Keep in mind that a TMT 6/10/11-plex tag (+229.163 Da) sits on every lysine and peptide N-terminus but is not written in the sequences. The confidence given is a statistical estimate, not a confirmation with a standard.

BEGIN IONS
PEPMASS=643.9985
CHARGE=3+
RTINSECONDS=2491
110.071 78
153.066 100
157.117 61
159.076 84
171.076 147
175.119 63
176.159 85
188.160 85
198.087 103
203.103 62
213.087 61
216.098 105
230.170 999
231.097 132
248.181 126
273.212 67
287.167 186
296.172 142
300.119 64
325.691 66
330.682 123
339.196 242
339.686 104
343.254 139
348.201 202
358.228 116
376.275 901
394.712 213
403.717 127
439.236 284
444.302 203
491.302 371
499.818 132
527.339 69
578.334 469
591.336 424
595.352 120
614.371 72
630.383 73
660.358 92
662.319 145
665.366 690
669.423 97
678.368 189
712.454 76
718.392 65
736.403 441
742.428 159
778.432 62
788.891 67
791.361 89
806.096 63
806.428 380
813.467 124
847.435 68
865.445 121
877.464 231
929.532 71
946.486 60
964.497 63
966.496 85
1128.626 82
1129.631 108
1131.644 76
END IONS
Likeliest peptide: LTM(ox)SQASTEASSDK - 0.99
Mods: oxidation on M3 | Chemical formula: C73[13C]8H138N18[15N]2O31S | Share of listed intensity explained: 64% | Backbone bonds with an ion: 13 of 13 | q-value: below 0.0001 | Protein: Peptidyl arginine deiminase 2 (PADI2, F6ZCA4) | Protein positions: 79-92 | Precursor neutral mass: 1928.974 Da
Labelled peaks:
mz,ion
159.076,internal AS
198.087,internal SQ-H2O
203.103,internal TE-CO
213.087,internal TE-H2O
216.098,internal SQ
230.170,cleaved tag
231.097,internal TE
343.254,b1
376.275,y1
444.302,b2
491.302,y2
527.339,b3-CH4SO
578.334,y3
591.336,b3
614.371,b4-CH4SO
660.358,b4-H2O
665.366,y4
678.368,b4
718.392,y5-H2O
736.403,y5
742.428,b5-CH4SO
778.432,a5
806.428,b5
813.467,b6-CH4SO
847.435,y6-H2O
865.445,y6
877.464,b6
946.486,b7-H2O
964.497,b7
966.496,y7

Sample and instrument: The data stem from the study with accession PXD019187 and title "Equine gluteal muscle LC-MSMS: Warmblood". Taxonomy: Equus caballus. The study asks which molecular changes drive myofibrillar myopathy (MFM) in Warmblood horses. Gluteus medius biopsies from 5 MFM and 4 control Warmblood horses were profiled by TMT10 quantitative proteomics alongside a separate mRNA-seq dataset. Experimental condition: strain: Warmblood; material: gluteus medius muscle; mixed groups: myofibrillar myopathy and control horses in one TMT10 set; extract: RIPA buffer protein extract, tryptic peptides. Proteolytic enzyme: trypsin. Instrument of acquisition: Q Exactive HF.